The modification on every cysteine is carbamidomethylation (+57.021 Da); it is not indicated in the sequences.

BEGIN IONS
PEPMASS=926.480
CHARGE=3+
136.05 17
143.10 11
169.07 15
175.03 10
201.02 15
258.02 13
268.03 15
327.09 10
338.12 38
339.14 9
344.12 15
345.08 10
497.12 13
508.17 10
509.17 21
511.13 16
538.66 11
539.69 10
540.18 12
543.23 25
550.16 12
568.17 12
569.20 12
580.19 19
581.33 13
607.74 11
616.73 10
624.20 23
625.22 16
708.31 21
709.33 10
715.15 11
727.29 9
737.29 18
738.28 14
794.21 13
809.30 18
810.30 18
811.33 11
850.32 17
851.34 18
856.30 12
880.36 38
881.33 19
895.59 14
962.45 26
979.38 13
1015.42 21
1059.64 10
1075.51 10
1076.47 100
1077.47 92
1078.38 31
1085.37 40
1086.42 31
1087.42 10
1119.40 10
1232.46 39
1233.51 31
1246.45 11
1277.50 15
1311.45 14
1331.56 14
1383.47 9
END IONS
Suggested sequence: SATHNLLGGYAFVAEGIPVATGAAFQSK (confidence 99%)
Formula: C126H193N33O38; Share of listed intensity explained: 48%; Cleavages seen: 15 of 27; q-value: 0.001; Protein match: Pyruvate dehydrogenase E1 component subunit alpha (pdhA, Q10UV4); Organism: Trichodesmium erythraeum
Peak labels: 509.17: y4; 580.19: y5; 708.31: y7; 809.30: y8; 880.36: y9; 979.38: y10; 1076.47: y11; 538.66: y11^2; 1246.45: y13; 511.13: b5; 624.20: b6; 737.29: b7; 508.17: b10^2; 1085.37: b11; 543.23: b11^2; 1232.46: b12; 616.73: b12^2; 1331.56: b13; 344.12: y3-18; 851.34: b9 or b17^2; 136.05: imm(Y); 881.33: y9 iso1; 1086.42: b11 iso1; 1233.51: b12 iso1

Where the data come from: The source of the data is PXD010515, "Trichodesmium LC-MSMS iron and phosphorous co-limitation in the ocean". In terms of species, the sample is from Trichodesmium erythraeum IMS101. Protease: trypsin. The instrument in this experiment was Orbitrap Fusion. Fragment tolerance: 0.5 m/z.